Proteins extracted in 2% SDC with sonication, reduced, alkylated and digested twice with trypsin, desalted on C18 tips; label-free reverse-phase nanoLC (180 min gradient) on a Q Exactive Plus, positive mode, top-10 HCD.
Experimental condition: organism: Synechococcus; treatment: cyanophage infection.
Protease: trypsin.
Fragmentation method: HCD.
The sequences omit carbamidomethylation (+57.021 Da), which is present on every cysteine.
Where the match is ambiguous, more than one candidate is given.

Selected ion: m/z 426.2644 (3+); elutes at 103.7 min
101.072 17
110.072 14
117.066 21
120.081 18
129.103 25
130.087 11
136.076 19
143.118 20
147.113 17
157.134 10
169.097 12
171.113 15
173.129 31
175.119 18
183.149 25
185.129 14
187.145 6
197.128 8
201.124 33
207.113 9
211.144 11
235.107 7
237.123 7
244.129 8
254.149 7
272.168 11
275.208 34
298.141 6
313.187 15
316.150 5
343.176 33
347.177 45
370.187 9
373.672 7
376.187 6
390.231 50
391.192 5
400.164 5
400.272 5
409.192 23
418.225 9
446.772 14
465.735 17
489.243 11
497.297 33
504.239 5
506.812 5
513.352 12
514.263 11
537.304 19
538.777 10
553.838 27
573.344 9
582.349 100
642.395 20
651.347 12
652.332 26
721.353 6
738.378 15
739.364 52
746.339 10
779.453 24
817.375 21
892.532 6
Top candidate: LGLTIHEIKPR
Posterior probability: 0.99
Modifications: none
Molecular formula: C58H101N17O15
Error: +4.0 ppm
Cleavages seen: 8 of 10
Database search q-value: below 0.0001
Observed mass: 1275.771 Da
Fragment ions: 110.072 (Imm-H) | 143.118 (a(2)+) | 171.113 (b(2)+) | 175.119 (y(1)+) | 313.187 (y(5)-NH3++) | 390.231 (y(6)++) | 446.772 (y(7)++) | 497.297 (y(8)++) | 513.352 (y(4)+) | 553.838 (y(9)++) | 573.344 (y(10)-H2O++) | 582.349 (y(10)++) | 642.395 (y(5)+) | 779.453 (y(6)+) | 892.532 (y(7)+)